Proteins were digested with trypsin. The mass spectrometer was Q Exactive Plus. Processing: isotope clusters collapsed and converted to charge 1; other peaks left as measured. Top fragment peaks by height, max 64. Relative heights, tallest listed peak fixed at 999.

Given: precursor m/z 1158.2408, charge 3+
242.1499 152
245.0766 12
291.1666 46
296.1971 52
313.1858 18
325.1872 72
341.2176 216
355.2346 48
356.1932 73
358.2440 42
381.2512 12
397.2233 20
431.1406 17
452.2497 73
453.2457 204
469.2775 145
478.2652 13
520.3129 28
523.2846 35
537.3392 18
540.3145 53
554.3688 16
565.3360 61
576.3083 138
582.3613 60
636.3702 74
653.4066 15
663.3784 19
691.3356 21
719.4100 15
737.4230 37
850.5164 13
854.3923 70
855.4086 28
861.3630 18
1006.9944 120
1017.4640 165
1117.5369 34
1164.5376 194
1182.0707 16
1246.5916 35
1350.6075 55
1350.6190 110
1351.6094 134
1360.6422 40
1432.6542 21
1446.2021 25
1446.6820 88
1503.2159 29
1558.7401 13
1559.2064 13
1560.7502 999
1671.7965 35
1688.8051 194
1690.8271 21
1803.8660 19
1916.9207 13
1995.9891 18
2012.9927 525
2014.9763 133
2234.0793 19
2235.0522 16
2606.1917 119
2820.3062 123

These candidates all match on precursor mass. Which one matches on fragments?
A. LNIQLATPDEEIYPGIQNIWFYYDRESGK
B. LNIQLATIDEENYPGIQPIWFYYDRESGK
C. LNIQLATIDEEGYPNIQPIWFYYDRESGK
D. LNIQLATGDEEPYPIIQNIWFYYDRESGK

C, which is LNIQLATIDEEGYPNIQPIWFYYDRESGK.

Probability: 0.99
Marked peaks: 291.17: y3, 576.31: y5, 691.34: y6, 854.39: y7, 1017.46: y8, 1164.54: y9, 1350.61: y10, 1560.75: y12, 1688.81: y13, 2012.99: y16, 1006.99: y16++, 2606.19: y21, 2820.31: y23, 1446.20: y24++, 341.22: b3, 469.28: b4, 582.36: b5, 653.41: b6, 1671.80: b15, 1446.68: y11-NH3, 1995.99: y16-NH3, 1351.61: y22-NH3++, 452.25: b4-NH3, 565.34: b5-NH3, 636.37: b6-NH3, 737.42: b7-NH3, 850.52: b8-NH3, 554.37: a5, 242.15: internal IQ, 245.08: internal DE, 313.19: internal QLA, 325.19: internal PNI, 355.23: internal IQL, 356.19: internal NIQ, 397.22: internal PIW, 431.14: internal DEEG, 453.25: internal PNIQ, 663.38: internal PNIQPI